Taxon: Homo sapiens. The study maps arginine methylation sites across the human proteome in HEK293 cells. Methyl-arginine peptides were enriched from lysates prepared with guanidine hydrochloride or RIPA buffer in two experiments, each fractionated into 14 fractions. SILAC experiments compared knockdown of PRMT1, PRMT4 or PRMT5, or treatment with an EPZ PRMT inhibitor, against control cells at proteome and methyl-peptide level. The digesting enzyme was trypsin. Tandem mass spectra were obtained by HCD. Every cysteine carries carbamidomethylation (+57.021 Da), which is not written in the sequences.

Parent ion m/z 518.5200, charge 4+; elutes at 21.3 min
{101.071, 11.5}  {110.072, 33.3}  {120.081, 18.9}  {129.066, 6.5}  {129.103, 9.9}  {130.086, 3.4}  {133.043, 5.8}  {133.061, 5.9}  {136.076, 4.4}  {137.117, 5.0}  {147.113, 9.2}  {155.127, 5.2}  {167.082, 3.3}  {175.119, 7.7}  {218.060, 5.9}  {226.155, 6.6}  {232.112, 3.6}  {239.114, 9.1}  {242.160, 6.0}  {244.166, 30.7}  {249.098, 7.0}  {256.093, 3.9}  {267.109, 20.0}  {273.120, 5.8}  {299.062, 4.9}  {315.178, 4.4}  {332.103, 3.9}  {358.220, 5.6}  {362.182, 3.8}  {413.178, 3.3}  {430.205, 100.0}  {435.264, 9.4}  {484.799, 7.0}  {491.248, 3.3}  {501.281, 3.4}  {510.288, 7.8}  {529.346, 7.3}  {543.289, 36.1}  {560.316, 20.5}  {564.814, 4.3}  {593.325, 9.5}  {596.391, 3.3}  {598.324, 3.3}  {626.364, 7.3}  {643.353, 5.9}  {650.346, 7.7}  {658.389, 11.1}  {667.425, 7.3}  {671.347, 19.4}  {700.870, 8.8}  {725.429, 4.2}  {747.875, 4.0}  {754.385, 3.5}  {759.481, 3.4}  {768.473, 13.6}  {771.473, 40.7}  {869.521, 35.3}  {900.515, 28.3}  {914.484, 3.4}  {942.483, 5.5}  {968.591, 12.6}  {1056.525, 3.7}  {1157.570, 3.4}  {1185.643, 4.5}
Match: RSADLQTNGCVTTARPVPK (prob. 0.90)
Modified residues: only the fixed ones | Chemical formula: C85H147N29O29S | Monoisotopic mass: 2070.0640 Da | Bonds covered: 14 of 18 | Protein: Arsenite methyltransferase (AS3MT, Q9HBK9) | Observed mass: 2070.051 Da | Order taken from the database: R1-A3, R15-V17
Annotation:
{101.071, 11.5}(immonium Q)  {110.072, 33.3}(unknown)  {120.081, 18.9}(unknown)  {129.066, 6.5}(unknown)  {129.103, 9.9}(y(1)-H2O)  {130.086, 3.4}(y(1)-NH3)  {133.043, 5.8}(immonium C(cam))  {133.061, 5.9}(unknown)  {136.076, 4.4}(unknown)  {137.117, 5.0}(unknown)  {147.113, 9.2}(y(1))  {155.127, 5.2}(unknown)  {167.082, 3.3}(unknown)  {175.119, 7.7}(unknown)  {218.060, 5.9}(internal GC)  {226.155, 6.6}(y(2)-H2O)  {232.112, 3.6}(unknown)  {239.114, 9.1}(unknown)  {242.160, 6.0}(unknown)  {244.166, 30.7}(y(2))  {249.098, 7.0}(unknown)  {256.093, 3.9}(unknown)  {267.109, 20.0}(unknown)  {273.120, 5.8}(internal TNG)  {299.062, 4.9}(unknown)  {315.178, 4.4}(b(3))  {332.103, 3.9}(internal NGC)  {358.220, 5.6}(unknown)  {362.182, 3.8}(unknown)  {413.178, 3.3}(b(4)-NH3)  {430.205, 100.0}(b(4))  {435.264, 9.4}(y(8)^2)  {484.799, 7.0}(y(9)^2)  {491.248, 3.3}(unknown)  {501.281, 3.4}(unknown)  {510.288, 7.8}(unknown)  {529.346, 7.3}(unknown)  {543.289, 36.1}(b(5))  {560.316, 20.5}(unknown)  {564.814, 4.3}(y(10)^2)  {593.325, 9.5}(y(11)^2)  {596.391, 3.3}(y(5))  {598.324, 3.3}(unknown)  {626.364, 7.3}(unknown)  {643.353, 5.9}(a(6))  {650.346, 7.7}(y(12)^2)  {658.389, 11.1}(unknown)  {667.425, 7.3}(y(6))  {671.347, 19.4}(b(6))  {700.870, 8.8}(y(13)^2)  {725.429, 4.2}(unknown)  {747.875, 4.0}(unknown)  {754.385, 3.5}(b(7)-H2O)  {759.481, 3.4}(unknown)  {768.473, 13.6}(y(7))  {771.473, 40.7}(unknown)  {869.521, 35.3}(y(8))  {900.515, 28.3}(unknown)  {914.484, 3.4}(unknown)  {942.483, 5.5}(unknown)  {968.591, 12.6}(y(9))  {1056.525, 3.7}(unknown)  {1157.570, 3.4}(unknown)  {1185.643, 4.5}(y(11))